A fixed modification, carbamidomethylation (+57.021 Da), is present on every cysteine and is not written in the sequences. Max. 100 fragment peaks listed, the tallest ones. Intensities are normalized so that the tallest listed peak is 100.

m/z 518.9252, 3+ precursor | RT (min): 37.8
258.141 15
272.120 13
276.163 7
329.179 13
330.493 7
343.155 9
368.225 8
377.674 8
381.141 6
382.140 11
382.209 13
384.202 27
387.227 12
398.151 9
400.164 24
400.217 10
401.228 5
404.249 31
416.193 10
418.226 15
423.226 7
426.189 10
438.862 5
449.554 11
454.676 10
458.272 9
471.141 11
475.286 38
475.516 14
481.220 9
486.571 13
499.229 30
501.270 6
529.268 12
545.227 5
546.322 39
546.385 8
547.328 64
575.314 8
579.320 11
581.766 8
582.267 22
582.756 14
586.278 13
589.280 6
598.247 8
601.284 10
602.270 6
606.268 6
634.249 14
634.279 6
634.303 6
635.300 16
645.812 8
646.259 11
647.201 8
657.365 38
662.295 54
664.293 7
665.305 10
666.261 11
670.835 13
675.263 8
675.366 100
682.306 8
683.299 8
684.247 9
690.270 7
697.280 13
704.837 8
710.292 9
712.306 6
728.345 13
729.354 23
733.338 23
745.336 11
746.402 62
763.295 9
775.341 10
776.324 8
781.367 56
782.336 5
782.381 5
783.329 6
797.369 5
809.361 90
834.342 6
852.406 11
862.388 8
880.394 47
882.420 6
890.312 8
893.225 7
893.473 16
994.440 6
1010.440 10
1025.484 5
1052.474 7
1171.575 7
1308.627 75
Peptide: VFHDYFAEAAKEK
Probability correct: 99%
Mods: none
Elemental formula: C73H103N17O21
Matched intensity: 52%
Observed mass: 1553.754 Da
Order not fixed by the main ion series: K11-E12
Explained peaks: 675.366 is y6, 809.361 is b6, 1308.627 is y11, 746.402 is y7, 781.367 is a6, 662.295 is b5, 880.394 is b7, 546.322 is y5, 657.365 is y6-H2O, 475.286 is y4, 404.249 is y3, 499.229 is b4, 384.202 is b3, 893.473 is y8, 258.141 is y2-H2O, 728.345 is y12(2+), 329.179 is y6-H2O(2+), 586.278 is y10(2+), 387.227 is y3-NH3, 852.406 is a7, 400.217 is int. EAAK, 481.220 is b4-H2O, 645.812 is y11-H2O(2+), 704.837 is b12(2+), 862.388 is b7-H2O, 1171.575 is y10

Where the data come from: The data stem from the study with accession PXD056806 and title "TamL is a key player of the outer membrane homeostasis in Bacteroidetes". The origin of the sample is Flavobacterium johnsoniae. Sample details: medium: CYE medium. Protein digestion was performed with trypsin. Which instrument? timsTOF Pro.